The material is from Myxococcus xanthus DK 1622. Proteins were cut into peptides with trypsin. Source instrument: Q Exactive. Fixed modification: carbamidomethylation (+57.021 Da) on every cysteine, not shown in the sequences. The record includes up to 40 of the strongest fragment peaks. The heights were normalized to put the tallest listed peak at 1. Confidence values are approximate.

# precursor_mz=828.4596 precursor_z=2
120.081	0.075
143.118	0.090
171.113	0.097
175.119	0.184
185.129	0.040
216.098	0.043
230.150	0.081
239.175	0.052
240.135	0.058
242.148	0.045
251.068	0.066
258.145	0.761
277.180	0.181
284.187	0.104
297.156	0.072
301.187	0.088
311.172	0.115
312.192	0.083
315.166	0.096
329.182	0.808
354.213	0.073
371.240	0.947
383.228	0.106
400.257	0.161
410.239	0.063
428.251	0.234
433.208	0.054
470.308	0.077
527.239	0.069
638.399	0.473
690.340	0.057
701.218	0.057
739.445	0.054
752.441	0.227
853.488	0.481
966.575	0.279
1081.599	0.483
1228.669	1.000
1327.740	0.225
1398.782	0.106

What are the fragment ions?
175.119 y1 +R, 371.240 y3 +PV, 470.308 y4 +V, 638.399 y6 +PA, 752.441 y7 +N, 853.488 y8 +T, 966.575 y9 +I, 1081.599 y10 +D, 1228.669 y11 +F, 1327.740 y12 +V, 1398.782 y13 +A, 258.145 b3 +SGI, 329.182 b4 +A, 428.251 b5 +V, 690.340 b7 +FD, 354.213 y3-NH3, 240.135 b3-H2O, 311.172 b4-H2O, 410.239 b5-H2O, 230.150 a3, 301.187 a4, 400.257 a5, 143.118 int(GI-CO), 171.113 int(GI), 185.129 int(IA), 216.098 int(TN), 242.148 int(GIA), 433.208 int(AVFD), 120.081 imm. F

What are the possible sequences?
SGIAVFDITNPAVPVR - confident

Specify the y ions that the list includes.
y1, y3, y4, y6, y7, y8, y9, y10, y11, y12 and y13.

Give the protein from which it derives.
Lipoprotein (MXAN_2423, Q1D9N0), residues 237 to 252.

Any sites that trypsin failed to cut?
No missed sites.

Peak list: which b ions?
b3, b4, b5 and b7.